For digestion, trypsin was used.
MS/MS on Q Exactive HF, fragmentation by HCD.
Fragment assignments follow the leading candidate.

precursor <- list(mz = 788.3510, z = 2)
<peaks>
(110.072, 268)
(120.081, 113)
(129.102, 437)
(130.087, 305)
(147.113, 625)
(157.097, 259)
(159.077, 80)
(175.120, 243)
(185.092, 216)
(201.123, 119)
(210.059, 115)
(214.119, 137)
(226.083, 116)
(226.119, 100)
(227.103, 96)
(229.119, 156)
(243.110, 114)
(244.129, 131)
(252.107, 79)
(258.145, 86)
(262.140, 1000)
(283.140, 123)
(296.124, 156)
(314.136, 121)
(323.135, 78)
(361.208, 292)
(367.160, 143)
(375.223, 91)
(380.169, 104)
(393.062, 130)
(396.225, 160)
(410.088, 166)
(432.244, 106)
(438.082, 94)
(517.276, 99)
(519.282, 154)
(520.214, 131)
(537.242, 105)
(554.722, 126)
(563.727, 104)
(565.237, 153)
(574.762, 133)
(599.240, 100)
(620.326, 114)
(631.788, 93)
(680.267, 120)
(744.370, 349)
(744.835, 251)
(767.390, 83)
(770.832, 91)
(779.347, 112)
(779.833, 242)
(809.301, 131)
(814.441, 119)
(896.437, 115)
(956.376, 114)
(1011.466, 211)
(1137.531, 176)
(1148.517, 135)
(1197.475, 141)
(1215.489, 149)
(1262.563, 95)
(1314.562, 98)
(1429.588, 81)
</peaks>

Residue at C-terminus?
Lysine, symbol K.

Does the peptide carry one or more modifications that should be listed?
No, none to report.

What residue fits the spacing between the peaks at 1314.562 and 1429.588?
The gap is 115.026, which matches aspartate (D), residue mass 115.027.

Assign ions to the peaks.
110.07	immonium H
120.08	immonium F
129.10	y1-H2O
130.09	y1-NH3
147.11	y1
157.10	a2
159.08	int(SA)
185.09	b2
227.10	int(PE)
244.13	y2-H2O
252.11	int(NH)
258.15	int(SAV)
262.14	y2
296.12	b3-H2O
314.14	b3
361.21	y3
432.24	y4
519.28	y5
520.21	b9-H2O++
537.24	a5
563.73	b10-H2O++
565.24	b5
574.76	y10++
599.24	b11-H2O++
620.33	y6
631.79	y11++
680.27	b6
744.84	y13++
767.39	y7
779.35	prec-H2O++
779.83	prec-NH3++
809.30	b7
896.44	y8
956.38	b8
1011.47	y9
1148.52	y10
1197.48	b11-H2O
1215.49	b11
1262.56	y11
1314.56	b12
1429.59	b13

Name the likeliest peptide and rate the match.
SPENHDEFTSAVDK
ID confidence: 99%
Also possible: none in contention

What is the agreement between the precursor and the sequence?
The deviation from the calculated m/z of 788.3497 is +1.6 ppm.

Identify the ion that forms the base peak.
Identity of m/z 262.140: y2 - the last 2 residues (DK), charge 1+.

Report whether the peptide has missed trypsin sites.
No site was missed.

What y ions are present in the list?
y1, y2, y3, y4, y5, y6, y7, y8, y9, y10, y11 and y13.